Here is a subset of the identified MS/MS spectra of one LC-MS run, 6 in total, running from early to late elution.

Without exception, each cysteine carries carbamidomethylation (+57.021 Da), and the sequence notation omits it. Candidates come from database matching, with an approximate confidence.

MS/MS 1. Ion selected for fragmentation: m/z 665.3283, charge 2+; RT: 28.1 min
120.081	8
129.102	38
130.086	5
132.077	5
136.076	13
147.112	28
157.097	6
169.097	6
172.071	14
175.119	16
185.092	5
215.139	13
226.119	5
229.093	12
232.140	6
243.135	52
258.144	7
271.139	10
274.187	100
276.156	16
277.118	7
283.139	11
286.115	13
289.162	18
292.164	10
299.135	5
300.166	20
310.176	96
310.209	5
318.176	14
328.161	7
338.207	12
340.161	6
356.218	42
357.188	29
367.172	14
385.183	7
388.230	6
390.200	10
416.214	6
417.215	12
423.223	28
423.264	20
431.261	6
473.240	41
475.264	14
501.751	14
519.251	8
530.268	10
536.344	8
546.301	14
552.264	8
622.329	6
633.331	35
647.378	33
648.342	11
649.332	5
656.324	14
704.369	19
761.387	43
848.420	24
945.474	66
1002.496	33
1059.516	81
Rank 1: GGGVGGPSGASASVGGR
Est. probability: 0.99
Precursor mass error: -0.9 ppm
Peak annotations: {"1059.516": "y_13", "945.474": "y_11", "761.387": "y_9", "473.240": "y_11++", "129.102": "int GV-CO", "633.331": "y_7", "1002.496": "y_12", "357.188": "a_6", "848.420": "y_10", "300.166": "a_5", "704.369": "y_8", "289.162": "y_3", "175.119": "y_1", "367.172": "b_6-H2O", "501.751": "y_12++", "172.071": "b_3", "546.301": "y_6", "656.324": "precursor-H2O++", "475.264": "y_5", "271.139": "b_4", "258.144": "int ASV", "385.183": "b_6", "328.161": "b_5", "388.230": "y_4", "232.140": "y_2", "157.097": "int GV", "185.092": "int PS", "299.135": "int GGPS"}

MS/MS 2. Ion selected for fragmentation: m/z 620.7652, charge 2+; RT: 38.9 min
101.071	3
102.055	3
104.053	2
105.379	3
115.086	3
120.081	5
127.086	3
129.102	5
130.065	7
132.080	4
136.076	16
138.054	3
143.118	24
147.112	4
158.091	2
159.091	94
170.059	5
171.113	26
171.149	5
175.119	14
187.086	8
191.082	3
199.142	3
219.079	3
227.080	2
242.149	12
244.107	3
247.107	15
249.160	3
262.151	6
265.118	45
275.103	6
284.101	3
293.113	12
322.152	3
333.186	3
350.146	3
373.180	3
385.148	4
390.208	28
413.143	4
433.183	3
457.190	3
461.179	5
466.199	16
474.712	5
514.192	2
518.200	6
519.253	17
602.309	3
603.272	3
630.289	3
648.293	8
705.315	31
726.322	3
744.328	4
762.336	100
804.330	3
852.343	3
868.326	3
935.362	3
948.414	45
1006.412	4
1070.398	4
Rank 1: EYWGGEEGASR
Est. probability: 0.99
Precursor mass error: +0.2 ppm
Peak annotations: {"762.336": "y_8", "159.091": "imm. W", "948.414": "y_9", "265.118": "a_2", "705.315": "y_7", "390.208": "y_4", "519.253": "y_5", "136.076": "imm. Y", "466.199": "y_9-NH3++", "175.119": "y_1", "293.113": "b_2", "648.293": "y_6", "275.103": "b_2-H2O", "518.200": "b_4-H2O", "262.151": "y_2", "474.712": "y_9++", "461.179": "b_3-H2O", "744.328": "y_8-H2O", "102.055": "a_1", "244.107": "int WG", "373.180": "y_4-NH3", "333.186": "y_3", "630.289": "y_6-H2O", "158.091": "y_1-NH3"}

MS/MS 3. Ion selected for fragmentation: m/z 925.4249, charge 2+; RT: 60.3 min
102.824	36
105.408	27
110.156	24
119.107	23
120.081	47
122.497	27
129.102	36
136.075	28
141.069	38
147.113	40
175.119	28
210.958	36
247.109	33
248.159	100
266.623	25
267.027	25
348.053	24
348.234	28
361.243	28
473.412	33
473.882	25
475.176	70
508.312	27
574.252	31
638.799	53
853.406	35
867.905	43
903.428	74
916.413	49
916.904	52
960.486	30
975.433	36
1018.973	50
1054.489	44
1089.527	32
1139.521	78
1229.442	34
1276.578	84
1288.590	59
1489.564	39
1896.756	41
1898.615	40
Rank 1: DSSNAVHDQDCIFLTK
Est. probability: 0.99
Precursor mass error: +2.2 ppm
Peak annotations: {"248.159": "y_2", "1276.578": "y_10", "1139.521": "y_9", "475.176": "b_5", "638.799": "y_10++", "916.904": "precursor-NH3++", "916.413": "precursor-H2O++", "120.081": "imm. F", "867.905": "y_15++", "147.113": "y_1", "129.102": "y_1-H2O", "1229.442": "b_11", "574.252": "b_6", "361.243": "y_3", "508.312": "y_4"}

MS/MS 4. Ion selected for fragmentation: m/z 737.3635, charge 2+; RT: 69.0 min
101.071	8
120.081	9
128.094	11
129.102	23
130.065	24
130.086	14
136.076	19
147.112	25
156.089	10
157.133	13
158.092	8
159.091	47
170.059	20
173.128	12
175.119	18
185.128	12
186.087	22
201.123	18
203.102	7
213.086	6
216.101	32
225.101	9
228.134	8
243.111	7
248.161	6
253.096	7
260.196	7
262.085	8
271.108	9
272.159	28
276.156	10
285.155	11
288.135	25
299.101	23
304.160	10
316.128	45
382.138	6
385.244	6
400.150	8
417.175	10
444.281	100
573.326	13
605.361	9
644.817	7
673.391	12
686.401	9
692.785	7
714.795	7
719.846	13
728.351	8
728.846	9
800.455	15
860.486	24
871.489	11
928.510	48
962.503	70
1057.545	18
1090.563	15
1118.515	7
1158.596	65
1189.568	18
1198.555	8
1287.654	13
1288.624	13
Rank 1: WETEGANLEPSLK
Est. probability: 0.99
Precursor mass error: -1.5 ppm
Peak annotations: {"444.281": "y_4", "1158.596": "y_11", "928.510": "y_9", "159.091": "imm. W", "316.128": "b_2", "147.112": "y_1", "288.135": "a_2", "129.102": "y_1-H2O", "186.087": "int AN", "201.123": "int SL", "1057.545": "y_10", "800.455": "y_7", "130.086": "y_1-NH3", "1287.654": "y_12", "573.326": "y_5", "173.128": "int SL-CO", "871.489": "y_8", "417.175": "b_3", "728.846": "precursor-NH3++", "686.401": "y_6", "158.092": "int AN-CO", "728.351": "precursor-H2O++", "228.134": "int NL", "260.196": "y_2"}

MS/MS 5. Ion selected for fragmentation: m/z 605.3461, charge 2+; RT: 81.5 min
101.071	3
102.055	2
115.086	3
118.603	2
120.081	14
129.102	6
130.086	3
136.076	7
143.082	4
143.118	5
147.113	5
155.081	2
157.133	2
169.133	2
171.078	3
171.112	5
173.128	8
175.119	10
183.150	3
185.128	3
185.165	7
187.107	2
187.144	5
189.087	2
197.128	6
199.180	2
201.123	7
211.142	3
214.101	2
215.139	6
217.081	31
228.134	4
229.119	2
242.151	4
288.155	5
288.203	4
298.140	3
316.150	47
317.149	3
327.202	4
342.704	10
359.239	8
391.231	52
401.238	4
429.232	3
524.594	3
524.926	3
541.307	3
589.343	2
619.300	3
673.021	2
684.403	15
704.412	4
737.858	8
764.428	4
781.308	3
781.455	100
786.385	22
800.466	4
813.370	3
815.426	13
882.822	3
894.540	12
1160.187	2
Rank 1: TDVLPPLDLAR
Est. probability: 0.99
Precursor mass error: +1.0 ppm
Peak annotations: {"781.455": "y_7", "391.231": "y_7++", "316.150": "b_3", "217.081": "b_2", "684.403": "y_6", "894.540": "y_8", "342.704": "y_6++", "175.119": "y_1", "359.239": "y_3", "201.123": "int LD-CO", "288.155": "a_3", "764.428": "y_7-NH3", "401.238": "a_4", "298.140": "b_3-H2O", "429.232": "b_4", "183.150": "int LP-CO", "211.142": "int LP", "185.128": "int LA", "229.119": "int LD", "189.087": "a_2", "157.133": "int LA-CO"}

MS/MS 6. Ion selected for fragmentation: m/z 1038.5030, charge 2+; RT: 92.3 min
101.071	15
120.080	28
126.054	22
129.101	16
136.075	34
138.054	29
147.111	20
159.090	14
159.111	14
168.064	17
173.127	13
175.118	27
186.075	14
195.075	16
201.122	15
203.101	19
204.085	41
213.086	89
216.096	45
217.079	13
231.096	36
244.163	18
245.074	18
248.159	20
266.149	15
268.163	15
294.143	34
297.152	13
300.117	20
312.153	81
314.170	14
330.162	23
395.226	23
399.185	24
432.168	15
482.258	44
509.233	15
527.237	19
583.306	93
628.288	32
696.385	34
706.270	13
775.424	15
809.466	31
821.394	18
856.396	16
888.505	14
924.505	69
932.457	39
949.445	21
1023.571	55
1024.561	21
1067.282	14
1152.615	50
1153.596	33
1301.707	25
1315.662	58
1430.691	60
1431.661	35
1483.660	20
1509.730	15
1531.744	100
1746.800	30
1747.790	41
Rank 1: ETVSQTDYEVDLITSFTK
Est. probability: 0.99
Precursor mass error: -1.5 ppm
Peak annotations: {"1531.744": "y_13", "583.306": "y_5", "213.086": "b_2-H2O", "312.153": "b_3-H2O", "924.505": "y_8", "1430.691": "y_12", "1315.662": "y_11", "1023.571": "y_9", "1152.615": "y_10", "216.096": "int SQ", "482.258": "y_4", "1747.790": "y_15 M+1", "231.096": "b_2", "696.385": "y_6", "136.075": "imm. Y", "628.288": "b_6-H2O", "809.466": "y_7", "1746.800": "y_15", "120.080": "imm. F", "399.185": "b_4-H2O", "395.226": "y_3", "330.162": "b_3", "147.111": "y_1", "248.159": "y_2", "527.237": "b_5-H2O", "203.101": "a_2", "821.394": "y_14-H2O++", "129.101": "y_1-H2O", "101.071": "imm. Q", "432.168": "int SQTD", "201.122": "int TV", "217.079": "int TD", "173.127": "int TV-CO"}

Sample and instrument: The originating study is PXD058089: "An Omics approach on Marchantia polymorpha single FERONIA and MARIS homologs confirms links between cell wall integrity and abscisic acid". The biological material was derived from Marchantia polymorpha. Experimental condition: run type: fraction series; material: thallus with rhizoids; pooled conditions: Tak-1, Tak-2, Mpfer-1, Mpmri-1; extract: strong cation exchange fractionation; fraction: SCX fraction 5. The digestion used trypsin. Instrument used: Q Exactive Plus. Fragmentation used: HCD.